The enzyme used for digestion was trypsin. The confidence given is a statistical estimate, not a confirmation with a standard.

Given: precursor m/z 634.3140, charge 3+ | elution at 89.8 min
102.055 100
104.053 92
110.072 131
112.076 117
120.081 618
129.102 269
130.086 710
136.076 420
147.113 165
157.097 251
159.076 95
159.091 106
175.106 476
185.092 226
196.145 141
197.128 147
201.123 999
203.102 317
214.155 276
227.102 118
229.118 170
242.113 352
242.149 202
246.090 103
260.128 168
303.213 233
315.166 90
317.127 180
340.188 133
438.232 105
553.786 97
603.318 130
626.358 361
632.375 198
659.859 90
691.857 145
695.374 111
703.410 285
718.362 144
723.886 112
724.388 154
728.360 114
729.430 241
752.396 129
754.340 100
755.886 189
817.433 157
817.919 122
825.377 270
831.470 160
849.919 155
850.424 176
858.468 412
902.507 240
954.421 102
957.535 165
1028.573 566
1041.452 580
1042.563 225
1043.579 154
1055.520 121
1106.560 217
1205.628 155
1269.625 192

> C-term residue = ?
K, lysine.

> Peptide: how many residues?
A total of 18 residues.

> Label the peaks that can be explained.
147.113 is y1 | 303.213 is y2 | 632.375 is y5 | 703.410 is y6 | 831.470 is y7 | 902.507 is y8 | 1106.560 is y10 | 553.786 is y10(2+) | 1269.625 is y11 | 691.857 is y12(2+) | 755.886 is y14(2+) | 849.919 is y16(2+) | 203.102 is b2 | 260.128 is b3 | 129.102 is y1-18 | 130.086 is y1-17 | 1042.563 is y10-64 | 1205.628 is y11-64 | 659.859 is y12-64(2+) | 718.362 is y13-18(2+) | 723.886 is y14-64(2+) | 817.919 is y16-64(2+) | 185.092 is b2-18 | 242.113 is b3-18 | 175.106 is a2 | 242.149 is int(GAI) | 246.090 is int(GMG) | 317.127 is int(GMGA) | 104.053 is immonium M | 136.076 is immonium Y | 724.388 is y14-64(2+) 13C | 850.424 is y16(2+) 13C

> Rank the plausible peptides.
TTGMGAIYGM(ox)AQATIDRK
Match probability: 0.99
Alternatives: -

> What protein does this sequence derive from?
Sphingosine-1-phosphate lyase 1 (Sgpl1, Q8R0X7), residues 519 to 536.

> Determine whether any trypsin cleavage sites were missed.
1 altogether: after R17.